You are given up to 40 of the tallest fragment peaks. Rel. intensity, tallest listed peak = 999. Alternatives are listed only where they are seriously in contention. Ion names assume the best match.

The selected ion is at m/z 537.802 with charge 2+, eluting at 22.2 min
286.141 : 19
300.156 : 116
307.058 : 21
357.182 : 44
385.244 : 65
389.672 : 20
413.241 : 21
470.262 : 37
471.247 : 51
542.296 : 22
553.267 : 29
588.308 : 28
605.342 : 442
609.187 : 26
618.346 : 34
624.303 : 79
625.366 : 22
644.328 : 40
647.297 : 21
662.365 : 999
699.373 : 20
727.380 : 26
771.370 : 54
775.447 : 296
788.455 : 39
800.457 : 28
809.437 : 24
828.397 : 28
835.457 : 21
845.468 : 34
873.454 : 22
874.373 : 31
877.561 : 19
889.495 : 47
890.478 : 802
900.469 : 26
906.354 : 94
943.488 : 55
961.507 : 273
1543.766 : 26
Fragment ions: 605.342 -> y5; 662.365 -> y6 +G; 775.447 -> y7 +I; 890.478 -> y8 +D; 961.507 -> y9 +A; 300.156 -> b3 +LAD; 413.241 -> b4 +I; 470.262 -> b5 +G; 873.454 -> y8-NH3; 385.244 -> a4; 286.141 -> int. DIG
Peptide call: LADIGPAYVR [firm]
PTMs: none | Bond coverage: 5 of 9 | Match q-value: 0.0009

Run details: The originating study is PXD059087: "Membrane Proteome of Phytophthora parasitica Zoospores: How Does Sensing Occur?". Species: Phytophthora nicotianae. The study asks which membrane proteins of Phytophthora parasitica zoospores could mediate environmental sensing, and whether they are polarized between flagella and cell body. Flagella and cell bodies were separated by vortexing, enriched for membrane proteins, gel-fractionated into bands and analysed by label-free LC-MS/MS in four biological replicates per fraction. Experimental condition: material: zoospore flagella membrane fraction; time: zoospore stage; medium: V8 liquid medium, then 2% water agar for 7 days, zoospores released in water; extract: membrane-enriched (Mem-PER), SDS-PAGE gel band in-gel tryptic digest. Proteolysis was carried out with trypsin. These spectra were measured on timsTOF Pro.